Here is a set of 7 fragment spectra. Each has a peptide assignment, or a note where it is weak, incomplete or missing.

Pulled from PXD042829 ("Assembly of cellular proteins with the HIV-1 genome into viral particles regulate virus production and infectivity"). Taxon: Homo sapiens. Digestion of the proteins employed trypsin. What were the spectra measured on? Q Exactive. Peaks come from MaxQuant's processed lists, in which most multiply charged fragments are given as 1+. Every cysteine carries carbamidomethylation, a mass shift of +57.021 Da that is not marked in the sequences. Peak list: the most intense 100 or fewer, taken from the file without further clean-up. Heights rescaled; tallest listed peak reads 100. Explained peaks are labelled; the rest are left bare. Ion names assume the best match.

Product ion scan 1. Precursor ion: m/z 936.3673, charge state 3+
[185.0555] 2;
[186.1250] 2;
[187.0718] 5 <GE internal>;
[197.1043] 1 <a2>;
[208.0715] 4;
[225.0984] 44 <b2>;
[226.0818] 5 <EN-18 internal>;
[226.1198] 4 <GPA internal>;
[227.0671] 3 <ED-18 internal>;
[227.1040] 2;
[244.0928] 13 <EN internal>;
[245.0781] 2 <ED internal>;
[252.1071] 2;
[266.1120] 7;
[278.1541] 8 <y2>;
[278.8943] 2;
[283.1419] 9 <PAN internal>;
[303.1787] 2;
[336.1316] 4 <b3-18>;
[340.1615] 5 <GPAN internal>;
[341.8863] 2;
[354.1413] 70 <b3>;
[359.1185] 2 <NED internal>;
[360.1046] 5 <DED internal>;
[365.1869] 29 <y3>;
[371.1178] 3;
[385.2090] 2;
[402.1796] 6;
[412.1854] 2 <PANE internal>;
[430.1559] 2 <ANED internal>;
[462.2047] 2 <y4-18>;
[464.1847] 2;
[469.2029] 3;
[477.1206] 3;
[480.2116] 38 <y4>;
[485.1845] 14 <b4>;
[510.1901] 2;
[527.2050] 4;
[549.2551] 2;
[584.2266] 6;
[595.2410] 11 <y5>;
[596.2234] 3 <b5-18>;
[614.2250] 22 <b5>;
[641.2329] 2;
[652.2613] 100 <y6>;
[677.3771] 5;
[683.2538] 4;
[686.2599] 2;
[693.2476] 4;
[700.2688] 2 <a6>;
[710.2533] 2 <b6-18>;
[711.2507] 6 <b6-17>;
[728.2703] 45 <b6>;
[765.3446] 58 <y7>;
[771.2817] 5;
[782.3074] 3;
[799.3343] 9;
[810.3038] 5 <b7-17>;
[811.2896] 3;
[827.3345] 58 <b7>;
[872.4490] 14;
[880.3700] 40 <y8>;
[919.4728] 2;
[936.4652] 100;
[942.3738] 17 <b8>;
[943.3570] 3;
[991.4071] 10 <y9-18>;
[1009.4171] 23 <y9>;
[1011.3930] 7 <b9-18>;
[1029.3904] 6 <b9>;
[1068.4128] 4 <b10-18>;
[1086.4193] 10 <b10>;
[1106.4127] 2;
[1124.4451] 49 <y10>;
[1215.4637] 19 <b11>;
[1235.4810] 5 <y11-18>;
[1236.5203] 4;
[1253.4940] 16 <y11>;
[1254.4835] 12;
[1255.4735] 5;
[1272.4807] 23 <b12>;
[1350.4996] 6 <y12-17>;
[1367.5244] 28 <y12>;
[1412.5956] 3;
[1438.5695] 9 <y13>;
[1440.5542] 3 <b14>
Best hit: SHEMENVDSGEGPANEDEDIGDDSMK - confident, 99%
Molecular formula: C109H167N31O52S2; Matched intensity: 78%; Source protein: Zinc finger protein Aiolos (IKZF3, Q9UKT9)

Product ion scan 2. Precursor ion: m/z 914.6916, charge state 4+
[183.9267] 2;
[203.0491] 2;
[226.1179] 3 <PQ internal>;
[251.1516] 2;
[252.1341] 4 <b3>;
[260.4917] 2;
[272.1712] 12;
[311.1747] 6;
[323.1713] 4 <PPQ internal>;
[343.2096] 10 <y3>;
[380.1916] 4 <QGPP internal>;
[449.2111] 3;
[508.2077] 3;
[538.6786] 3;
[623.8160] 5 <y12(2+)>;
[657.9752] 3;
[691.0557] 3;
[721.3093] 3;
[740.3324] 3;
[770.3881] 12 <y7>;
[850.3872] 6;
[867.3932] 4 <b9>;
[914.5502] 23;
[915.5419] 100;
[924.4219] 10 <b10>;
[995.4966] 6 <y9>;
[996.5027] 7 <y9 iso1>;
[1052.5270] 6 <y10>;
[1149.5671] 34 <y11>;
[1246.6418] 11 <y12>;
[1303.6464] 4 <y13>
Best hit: GPPGSQSQQGPPQGSLGPPPQGGMQGPPGPQGQQNPAR - fairly confident, 90%
Molecular formula: C153H239N51O52S; Matched intensity: 41%; Source protein: pre-mRNA 3' end processing protein WDR33 (WDR33, Q9C0J8)

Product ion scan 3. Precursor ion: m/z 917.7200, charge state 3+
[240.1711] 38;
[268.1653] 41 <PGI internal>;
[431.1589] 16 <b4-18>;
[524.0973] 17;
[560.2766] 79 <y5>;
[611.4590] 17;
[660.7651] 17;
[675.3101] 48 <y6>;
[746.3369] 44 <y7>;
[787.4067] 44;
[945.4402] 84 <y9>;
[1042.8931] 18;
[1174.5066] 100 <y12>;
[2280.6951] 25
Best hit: [Acetyl]-SGFDDPGIFYSDSFGGDAQADEGQAR - tentative, 60%

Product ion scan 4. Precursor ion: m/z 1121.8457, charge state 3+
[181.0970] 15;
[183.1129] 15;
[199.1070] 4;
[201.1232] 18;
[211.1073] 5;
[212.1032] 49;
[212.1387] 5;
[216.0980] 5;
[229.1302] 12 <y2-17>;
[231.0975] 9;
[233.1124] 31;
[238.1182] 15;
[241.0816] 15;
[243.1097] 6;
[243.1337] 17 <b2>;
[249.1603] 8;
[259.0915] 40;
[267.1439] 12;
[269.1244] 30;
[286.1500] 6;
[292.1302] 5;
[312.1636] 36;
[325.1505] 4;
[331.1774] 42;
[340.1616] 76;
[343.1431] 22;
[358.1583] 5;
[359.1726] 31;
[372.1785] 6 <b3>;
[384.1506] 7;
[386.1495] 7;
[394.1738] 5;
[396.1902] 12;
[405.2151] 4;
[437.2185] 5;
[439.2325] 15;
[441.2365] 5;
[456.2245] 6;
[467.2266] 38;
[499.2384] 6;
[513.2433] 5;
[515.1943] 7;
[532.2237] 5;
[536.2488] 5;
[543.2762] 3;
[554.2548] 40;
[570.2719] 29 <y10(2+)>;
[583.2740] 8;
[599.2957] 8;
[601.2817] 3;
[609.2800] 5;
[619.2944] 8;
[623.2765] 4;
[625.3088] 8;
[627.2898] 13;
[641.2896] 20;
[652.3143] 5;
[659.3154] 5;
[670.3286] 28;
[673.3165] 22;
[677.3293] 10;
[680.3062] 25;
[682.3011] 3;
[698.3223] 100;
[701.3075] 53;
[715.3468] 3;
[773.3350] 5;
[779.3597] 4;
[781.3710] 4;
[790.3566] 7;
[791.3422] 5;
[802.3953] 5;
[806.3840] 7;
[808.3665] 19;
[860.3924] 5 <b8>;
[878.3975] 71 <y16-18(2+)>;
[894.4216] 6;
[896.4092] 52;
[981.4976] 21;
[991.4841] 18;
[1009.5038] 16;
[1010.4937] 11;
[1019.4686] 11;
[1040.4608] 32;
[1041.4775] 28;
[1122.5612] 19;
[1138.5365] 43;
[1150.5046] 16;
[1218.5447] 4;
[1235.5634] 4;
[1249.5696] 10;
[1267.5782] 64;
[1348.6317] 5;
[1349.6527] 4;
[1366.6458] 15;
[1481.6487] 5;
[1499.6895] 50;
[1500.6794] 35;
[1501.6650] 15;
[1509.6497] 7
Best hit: IEELTCGGM[Oxidation]VEQVQEAFGETM[Oxidation]TSVVSLCAR - tentative, 45%; else LYQSAGGMPGGM[Oxidation]PGGFPGGGAPPSGGASSGPTIEEVD selected as M+1 - doubtful, 20%

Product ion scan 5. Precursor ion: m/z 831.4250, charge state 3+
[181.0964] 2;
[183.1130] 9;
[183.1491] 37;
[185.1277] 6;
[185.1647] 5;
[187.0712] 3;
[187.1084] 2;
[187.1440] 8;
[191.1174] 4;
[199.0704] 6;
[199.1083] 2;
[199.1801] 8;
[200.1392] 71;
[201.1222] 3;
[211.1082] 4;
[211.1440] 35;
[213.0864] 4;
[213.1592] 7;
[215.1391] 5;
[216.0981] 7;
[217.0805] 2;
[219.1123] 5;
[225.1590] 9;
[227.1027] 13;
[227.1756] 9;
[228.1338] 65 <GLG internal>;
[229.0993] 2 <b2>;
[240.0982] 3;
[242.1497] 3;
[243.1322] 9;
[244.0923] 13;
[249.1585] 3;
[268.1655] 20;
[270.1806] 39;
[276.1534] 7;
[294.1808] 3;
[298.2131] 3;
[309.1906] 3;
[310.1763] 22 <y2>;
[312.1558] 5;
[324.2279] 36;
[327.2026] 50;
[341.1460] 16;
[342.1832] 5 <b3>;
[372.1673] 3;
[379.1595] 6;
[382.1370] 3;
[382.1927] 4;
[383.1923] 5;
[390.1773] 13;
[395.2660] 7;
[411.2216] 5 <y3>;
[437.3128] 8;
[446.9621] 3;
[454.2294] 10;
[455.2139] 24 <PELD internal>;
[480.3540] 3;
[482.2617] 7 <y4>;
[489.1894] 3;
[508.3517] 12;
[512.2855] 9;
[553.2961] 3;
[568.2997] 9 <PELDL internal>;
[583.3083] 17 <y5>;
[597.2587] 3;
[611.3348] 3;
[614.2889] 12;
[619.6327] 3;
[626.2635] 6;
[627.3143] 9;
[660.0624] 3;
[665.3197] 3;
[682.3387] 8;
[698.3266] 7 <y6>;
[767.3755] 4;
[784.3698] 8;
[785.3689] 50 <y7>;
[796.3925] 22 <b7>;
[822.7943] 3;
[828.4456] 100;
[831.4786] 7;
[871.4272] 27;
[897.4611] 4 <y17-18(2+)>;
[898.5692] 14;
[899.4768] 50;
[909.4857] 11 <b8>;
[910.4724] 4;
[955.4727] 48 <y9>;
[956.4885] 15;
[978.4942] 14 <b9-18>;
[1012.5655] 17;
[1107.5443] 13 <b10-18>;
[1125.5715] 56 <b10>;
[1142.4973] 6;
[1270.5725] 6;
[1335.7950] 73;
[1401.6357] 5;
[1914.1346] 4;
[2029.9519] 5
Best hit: MPIPELDLSELEGLGLSDTATYK - fairly confident, 90%
Molecular formula: C110H178N24O39S; Matched intensity: 28%; Source protein: Protein AF1q (MLLT11, Q13015)

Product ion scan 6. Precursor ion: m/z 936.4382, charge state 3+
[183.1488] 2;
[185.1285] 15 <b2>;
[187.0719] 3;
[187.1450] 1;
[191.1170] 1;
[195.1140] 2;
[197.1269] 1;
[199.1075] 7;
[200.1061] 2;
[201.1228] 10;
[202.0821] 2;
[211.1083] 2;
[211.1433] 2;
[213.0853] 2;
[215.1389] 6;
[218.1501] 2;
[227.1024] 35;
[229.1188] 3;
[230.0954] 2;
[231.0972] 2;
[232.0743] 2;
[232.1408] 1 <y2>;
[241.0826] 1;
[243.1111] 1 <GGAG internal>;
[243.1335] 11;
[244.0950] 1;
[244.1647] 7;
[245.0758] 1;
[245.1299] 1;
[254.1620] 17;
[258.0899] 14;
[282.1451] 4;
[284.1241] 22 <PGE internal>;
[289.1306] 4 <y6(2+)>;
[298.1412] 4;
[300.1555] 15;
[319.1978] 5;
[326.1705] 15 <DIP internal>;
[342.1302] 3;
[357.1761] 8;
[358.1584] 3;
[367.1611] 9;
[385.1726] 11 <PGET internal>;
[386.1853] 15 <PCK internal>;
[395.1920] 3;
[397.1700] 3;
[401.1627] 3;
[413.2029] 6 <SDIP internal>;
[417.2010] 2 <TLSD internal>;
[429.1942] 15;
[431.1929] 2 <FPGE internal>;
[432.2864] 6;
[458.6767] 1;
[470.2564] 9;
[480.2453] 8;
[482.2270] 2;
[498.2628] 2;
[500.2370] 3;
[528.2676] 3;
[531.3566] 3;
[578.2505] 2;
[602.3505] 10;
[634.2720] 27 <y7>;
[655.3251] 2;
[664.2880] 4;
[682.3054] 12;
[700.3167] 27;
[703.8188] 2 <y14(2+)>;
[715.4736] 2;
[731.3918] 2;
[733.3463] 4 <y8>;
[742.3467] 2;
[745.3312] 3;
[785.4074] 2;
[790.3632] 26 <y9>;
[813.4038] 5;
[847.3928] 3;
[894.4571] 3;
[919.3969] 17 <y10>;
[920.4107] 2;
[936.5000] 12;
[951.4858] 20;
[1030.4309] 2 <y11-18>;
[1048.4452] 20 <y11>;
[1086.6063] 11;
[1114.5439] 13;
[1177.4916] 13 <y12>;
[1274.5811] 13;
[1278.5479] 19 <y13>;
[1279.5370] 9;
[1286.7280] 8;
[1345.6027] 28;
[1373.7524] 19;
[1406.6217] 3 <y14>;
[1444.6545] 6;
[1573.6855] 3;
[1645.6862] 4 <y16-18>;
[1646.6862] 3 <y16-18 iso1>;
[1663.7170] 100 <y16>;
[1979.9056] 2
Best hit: LAFPGETLSDIPCKTEEEGVGCGGAGR - fairly confident, 90%
Molecular formula: C117H187N33O43S2; Matched intensity: 41%; Source protein: Chromatin assembly factor 1 subunit A (CHAF1A, Q13111)

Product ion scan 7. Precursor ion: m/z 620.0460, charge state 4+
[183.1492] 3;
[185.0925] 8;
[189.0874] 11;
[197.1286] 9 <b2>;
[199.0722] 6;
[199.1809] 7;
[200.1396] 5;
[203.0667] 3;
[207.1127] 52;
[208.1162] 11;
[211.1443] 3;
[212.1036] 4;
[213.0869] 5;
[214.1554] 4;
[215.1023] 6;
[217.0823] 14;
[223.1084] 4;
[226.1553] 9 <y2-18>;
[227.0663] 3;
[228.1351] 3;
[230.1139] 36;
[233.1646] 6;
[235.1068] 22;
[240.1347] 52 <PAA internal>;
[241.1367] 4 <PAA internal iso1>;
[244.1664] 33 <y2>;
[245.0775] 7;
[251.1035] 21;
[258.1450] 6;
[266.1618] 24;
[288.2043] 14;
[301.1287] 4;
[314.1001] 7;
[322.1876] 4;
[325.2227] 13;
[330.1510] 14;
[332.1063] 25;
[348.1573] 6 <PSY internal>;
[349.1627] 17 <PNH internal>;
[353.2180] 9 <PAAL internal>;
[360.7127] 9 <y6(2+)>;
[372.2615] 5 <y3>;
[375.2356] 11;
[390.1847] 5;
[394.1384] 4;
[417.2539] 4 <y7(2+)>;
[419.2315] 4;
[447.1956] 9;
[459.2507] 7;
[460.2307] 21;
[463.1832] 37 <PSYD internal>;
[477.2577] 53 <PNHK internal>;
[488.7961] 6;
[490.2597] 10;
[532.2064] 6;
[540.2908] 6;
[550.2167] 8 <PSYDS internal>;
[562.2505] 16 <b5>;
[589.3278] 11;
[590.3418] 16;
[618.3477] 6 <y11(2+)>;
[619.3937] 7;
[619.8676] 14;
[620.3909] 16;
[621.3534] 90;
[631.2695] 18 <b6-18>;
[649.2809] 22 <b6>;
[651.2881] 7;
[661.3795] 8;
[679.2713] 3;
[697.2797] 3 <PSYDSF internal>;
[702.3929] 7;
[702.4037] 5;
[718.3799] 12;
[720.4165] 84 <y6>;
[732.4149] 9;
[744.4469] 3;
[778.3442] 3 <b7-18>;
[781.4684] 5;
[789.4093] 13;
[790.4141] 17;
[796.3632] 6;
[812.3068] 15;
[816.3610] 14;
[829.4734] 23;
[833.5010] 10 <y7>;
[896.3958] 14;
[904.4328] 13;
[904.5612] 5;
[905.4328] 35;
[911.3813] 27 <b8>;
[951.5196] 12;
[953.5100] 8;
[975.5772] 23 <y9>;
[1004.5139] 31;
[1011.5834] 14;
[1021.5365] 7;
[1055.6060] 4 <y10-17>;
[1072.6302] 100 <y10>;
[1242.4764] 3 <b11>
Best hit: VPSYDSFDSEDYPAALPNHKPK - confident, 99%
Molecular formula: C112H161N27O37; Matched intensity: 39%; Source protein: Protein C-ets-1 (ETS1, P14921)